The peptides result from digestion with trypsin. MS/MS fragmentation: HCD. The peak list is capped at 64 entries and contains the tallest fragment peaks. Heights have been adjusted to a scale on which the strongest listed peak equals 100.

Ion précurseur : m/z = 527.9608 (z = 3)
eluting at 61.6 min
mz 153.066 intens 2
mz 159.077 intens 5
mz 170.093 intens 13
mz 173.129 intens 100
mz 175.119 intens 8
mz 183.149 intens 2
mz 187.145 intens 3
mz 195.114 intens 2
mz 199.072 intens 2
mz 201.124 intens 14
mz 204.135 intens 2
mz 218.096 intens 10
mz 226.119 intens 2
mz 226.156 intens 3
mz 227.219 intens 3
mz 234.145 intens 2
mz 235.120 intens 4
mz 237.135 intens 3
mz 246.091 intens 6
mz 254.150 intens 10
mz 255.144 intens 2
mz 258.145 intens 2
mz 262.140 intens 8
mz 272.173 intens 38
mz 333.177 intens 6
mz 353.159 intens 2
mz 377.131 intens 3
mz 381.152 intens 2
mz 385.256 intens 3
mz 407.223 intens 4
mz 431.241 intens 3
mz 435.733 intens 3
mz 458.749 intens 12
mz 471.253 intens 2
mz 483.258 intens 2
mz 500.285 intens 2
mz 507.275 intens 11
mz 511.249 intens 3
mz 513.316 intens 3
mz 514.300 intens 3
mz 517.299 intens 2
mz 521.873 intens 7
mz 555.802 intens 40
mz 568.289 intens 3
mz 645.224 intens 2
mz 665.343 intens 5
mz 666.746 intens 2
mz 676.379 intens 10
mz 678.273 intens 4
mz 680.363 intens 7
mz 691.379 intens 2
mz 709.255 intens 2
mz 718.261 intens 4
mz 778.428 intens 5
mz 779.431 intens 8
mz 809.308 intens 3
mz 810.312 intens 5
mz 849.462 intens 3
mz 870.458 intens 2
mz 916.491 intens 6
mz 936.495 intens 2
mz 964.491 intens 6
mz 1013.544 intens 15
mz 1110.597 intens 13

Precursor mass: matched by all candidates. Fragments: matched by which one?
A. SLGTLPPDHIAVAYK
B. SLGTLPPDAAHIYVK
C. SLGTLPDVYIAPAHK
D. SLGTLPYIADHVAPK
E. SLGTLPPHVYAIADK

Candidate E. Tally of matched b and y ions: 9 for A, 9 for B, 7 for C, 7 for D and 14 for E.

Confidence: almost certain
Peak assignments:
GT internal: 159.077
a2: 173.129
PP internal: 195.114
b2: 201.124
PH internal: 235.120
HV internal: 237.135
b3: 258.145
y2: 262.140
y3: 333.177
PPHV internal: 431.241
y8²⁺: 458.749
y9²⁺: 507.275
y5: 517.299
y10²⁺: 555.802
PHVYA internal: 568.289
PPHVYA internal: 665.343
y6: 680.363
y13²⁺: 691.379
y7: 779.431
y8: 916.491
y9: 1013.544
y10: 1110.597